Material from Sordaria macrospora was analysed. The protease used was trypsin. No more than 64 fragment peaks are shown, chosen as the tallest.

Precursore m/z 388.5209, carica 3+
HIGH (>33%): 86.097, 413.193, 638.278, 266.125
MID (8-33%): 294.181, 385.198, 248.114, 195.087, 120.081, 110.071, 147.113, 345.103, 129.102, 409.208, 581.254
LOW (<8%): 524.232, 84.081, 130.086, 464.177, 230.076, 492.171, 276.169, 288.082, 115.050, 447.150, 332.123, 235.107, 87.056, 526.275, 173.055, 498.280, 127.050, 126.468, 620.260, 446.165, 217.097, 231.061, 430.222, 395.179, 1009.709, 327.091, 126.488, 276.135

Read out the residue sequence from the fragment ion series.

Precursor m/z 388.5209, charge 3+, neutral mass 1162.541 Da.

In the y series, reading runs from the C-terminus and begins at water plus a proton (19.018):
y1 147.113: +128.095 = K
y2 294.181: +147.068 = F
y3 409.208: +115.027 = D
y4 524.232: +115.024 = D
y5 581.254: +57.022 = G
y6 638.278: +57.024 = G
End of the y ladder to MH+: 525.27 = unidentified residues

Series: b; read from: N-terminus; start: a proton (1.007):
b2 195.087: +194.080 = a gap that may be G + H (this step gives no order)
b3 266.125: +71.038 = A
b4 413.193: +147.068 = F
b5 526.275: +113.082 = L/I

The steps fix [gap 194.080]AFLGGDDFK, where a mass stands for residues that they leave open. Read L as L or I.

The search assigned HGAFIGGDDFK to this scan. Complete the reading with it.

The gap of 194.080 is HG, calculated 194.080.
Calculated mass 1162.541 Da; observed 1162.541 Da.

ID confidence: 99%
Annotated peaks: 84.08: imm K-NH3; 86.10: imm L/I; 87.06: internal GG-CO; 110.07: imm H; 115.05: internal GG; 120.08: imm F; 129.10: y1-H2O; 130.09: y1-NH3; 147.11: y1; 173.06: internal GD; 195.09: b2; 230.08: internal GGD; 231.06: internal DD; 248.11: b3-H2O; 266.13: b3; 276.14: internal GAF; 276.17: y2-H2O; 288.08: internal GDD; 294.18: y2; 345.10: internal GGDD; 385.20: a4; 395.18: b4-H2O; 409.21: y3; 413.19: b4; 498.28: a5; 524.23: y4; 526.28: b5; 581.25: y5; 638.28: y6